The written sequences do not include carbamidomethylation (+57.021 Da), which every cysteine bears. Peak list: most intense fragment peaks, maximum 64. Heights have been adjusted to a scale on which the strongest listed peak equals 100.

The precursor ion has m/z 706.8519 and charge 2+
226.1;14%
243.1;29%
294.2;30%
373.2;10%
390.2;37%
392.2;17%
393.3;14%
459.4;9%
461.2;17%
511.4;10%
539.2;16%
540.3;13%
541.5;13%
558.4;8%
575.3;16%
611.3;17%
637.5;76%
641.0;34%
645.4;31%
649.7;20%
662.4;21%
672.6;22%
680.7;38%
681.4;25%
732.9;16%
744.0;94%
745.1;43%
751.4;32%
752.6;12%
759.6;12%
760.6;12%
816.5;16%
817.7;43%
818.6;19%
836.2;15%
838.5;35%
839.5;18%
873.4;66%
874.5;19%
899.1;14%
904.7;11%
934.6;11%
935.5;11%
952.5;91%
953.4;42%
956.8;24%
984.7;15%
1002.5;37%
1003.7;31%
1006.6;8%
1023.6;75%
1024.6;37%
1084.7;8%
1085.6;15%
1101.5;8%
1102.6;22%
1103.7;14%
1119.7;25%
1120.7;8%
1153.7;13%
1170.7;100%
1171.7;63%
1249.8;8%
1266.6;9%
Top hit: NQFANSNPFVFK
How sure: 0.99
Also possible: none close
Elemental formula: C66H93N17O18; Theoretical neutral mass: 1411.6884 Da; Cleavages seen: 9 of 11; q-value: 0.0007
Fragment matches: 1170.7 (y10), 952.5 (y8), 637.5 (y5), 1023.6 (y9), 873.4 (b8), 1171.7 (y10+i), 953.4 (y8+i), 1002.5 (b9-H2O), 1024.6 (y9+i), 390.2 (b3), 838.5 (y7), 751.4 (y6), 294.2 (y2), 243.1 (b2), 1119.7 (b10), 1102.6 (b10-NH3), 662.4 (b6), 874.5 (b8+i), 839.5 (y7+i), 461.2 (b4), 575.3 (b5), 226.1 (b2-NH3), 1103.7 (b10-NH3+i), 1153.7 (y10-NH3), 752.6 (y6+i), 935.5 (y8-NH3), 934.6 (y8-H2O), 373.2 (b3-NH3), 1266.6 (b11), 558.4 (b5-NH3), 1120.7 (b10+i), 1006.6 (y9-NH3), 1101.5 (b10-H2O), 1249.8 (b11-NH3)

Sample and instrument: The analysed material came from Arabidopsis thaliana. Enzyme used for proteolysis: trypsin. Analysis was carried out on LTQ Orbitrap Velos. MS2 resolution: low (0.5 m/z tolerance).